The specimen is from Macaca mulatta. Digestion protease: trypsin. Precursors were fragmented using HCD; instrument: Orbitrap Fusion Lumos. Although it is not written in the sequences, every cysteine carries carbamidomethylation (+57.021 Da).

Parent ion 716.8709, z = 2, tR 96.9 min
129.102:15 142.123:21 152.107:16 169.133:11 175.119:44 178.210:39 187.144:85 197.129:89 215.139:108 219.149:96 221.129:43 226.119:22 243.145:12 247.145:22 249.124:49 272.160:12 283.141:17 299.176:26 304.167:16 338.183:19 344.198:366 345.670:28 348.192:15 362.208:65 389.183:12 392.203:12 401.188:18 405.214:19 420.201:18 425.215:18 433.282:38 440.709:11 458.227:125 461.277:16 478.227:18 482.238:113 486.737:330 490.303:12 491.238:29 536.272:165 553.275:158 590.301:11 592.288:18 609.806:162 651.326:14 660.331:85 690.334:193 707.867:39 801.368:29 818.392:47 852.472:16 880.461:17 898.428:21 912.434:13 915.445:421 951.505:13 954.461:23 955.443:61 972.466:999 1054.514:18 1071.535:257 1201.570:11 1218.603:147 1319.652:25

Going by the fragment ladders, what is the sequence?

Precursor m/z 716.8709 at 2+ works out to 1431.727 Da neutral mass.

y series read C-terminus first; origin at water plus a proton (19.018):
y1 175.119: +156.101 = R
y2 338.183: +163.064 = Y
y3 425.215: +87.032 = S
y4 482.238: +57.023 = G
y5 553.275: +71.037 = A
y6 690.334: +137.059 = H
y7 818.392: +128.058 = Q
y8 915.445: +97.053 = P
y9 972.466: +57.021 = G
y10 1071.535: +99.069 = V
y11 1218.603: +147.068 = F
y12 1319.652: +101.049 = T
The last y ion falls 113.08 short of MH+, which corresponds to L/I

b-ion ladder, read starting at the N-terminus, from a single proton (1.007):
b2 215.139: +214.132 = tentatively L/I + T, order unknown
b3 362.208: +147.069 = F
b4 461.277: +99.069 = V
b? 951.505: +490.228 = an unassigned stretch

The peptide comes out as LTFVGPQHAGSYR, calculated mass 1431.726 Da. The masses do not tell L from I, so that choice is not read from the ladders.

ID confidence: 99%
Ions assigned: y1 +R at 175.12; y2 +Y at 338.18; y3 +S at 425.22; y4 +G at 482.24; y5 +A at 553.28; y6 +H at 690.33; y6 2+ at 345.67; y7 +Q at 818.39; y8 +P at 915.45; y8 2+ at 458.23; y9 +G at 972.47; y9 2+ at 486.74; y10 +V at 1071.54; y10 2+ at 536.27; y11 +F at 1218.60; y11 2+ at 609.81; y12 +T at 1319.65; y12 2+ at 660.33; b2 +LT at 215.14; b3 +F at 362.21; b4 +V at 461.28; b9 at 951.51; y7-NH3 at 801.37; y7-NH3 2+ at 401.19; y9-H2O at 954.46; y9-NH3 at 955.44; y9-NH3 2+ at 478.23; y10-NH3 at 1054.51; y11-NH3 at 1201.57; y12-H2O 2+ at 651.33; b2-H2O at 197.13; b3-H2O at 344.20; a2 at 187.14; a4 at 433.28; precursor-H2O 2+ at 707.87; internal FV-CO at 219.15; internal TF-CO at 221.13; internal PQ at 226.12; internal FV at 247.15; internal TF at 249.12; internal GPQ at 283.14; internal FVG at 304.17; internal TFV at 348.19; internal TFVG at 405.21; internal GPQH at 420.20; internal PQHAG at 491.24